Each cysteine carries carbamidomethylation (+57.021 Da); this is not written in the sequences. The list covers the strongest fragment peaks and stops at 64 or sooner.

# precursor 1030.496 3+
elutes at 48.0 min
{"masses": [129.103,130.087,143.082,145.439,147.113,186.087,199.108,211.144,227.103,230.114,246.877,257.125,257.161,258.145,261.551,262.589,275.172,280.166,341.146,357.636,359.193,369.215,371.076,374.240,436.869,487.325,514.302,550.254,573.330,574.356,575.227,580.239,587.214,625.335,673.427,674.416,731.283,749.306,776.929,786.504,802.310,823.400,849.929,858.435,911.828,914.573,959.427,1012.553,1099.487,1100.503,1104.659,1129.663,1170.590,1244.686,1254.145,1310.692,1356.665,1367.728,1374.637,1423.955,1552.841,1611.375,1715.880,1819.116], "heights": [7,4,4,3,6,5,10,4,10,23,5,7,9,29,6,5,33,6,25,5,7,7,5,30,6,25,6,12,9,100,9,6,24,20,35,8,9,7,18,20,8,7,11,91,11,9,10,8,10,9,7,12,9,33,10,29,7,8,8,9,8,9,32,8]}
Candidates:
#1 TQEDTSSPLSAAGQPENMDSQQLVSLVQK via the M+1 peak	very likely, 90%
PTMs: none | Monoisotopic mass: 3087.4666 Da | Explained intensity: 72% | Protein: Transformation/transcription domain-associated protein (TRRAP, Q9Y4A5) | Residues: 3785-3813 | Protein's organism: Homo sapiens | Neutral mass: 3088.466 Da (M+1 peak)
Annotation: 147.113 -> y1 +K, 275.172 -> y2 +Q, 374.240 -> y3 +V, 487.325 -> y4 +L, 574.356 -> y5 +S, 673.427 -> y6 +V, 786.504 -> y7 +L, 914.573 -> y8 +Q, 1129.663 -> y10 +SQ, 1244.686 -> y11 +D, 1715.880 -> y15, 858.435 -> y15++, 1170.590 -> y22++, 230.114 -> b2 +TQ, 575.227 -> b5 +EDT, 749.306 -> b7 +SS, 959.427 -> b9 +PL, 129.103 -> y1-H2O, 130.087 -> y1-NH3, 257.161 -> y2-H2O, 258.145 -> y2-NH3, 849.929 -> y15-NH3++, 1356.665 -> y26-H2O++, 341.146 -> b3-H2O, 731.283 -> b7-H2O, 1099.487 -> b11-H2O, 143.082 -> AA internal, 186.087 -> GQ internal, 199.108 -> PE-CO internal, 211.144 -> PL internal, 227.103 -> PE internal, 257.125 -> QQ internal, 369.215 -> PLSA internal, 587.214 -> PENMD internal

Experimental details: The biological material was derived from Homo sapiens. Protease: trypsin. Fragment ions were generated by HCD.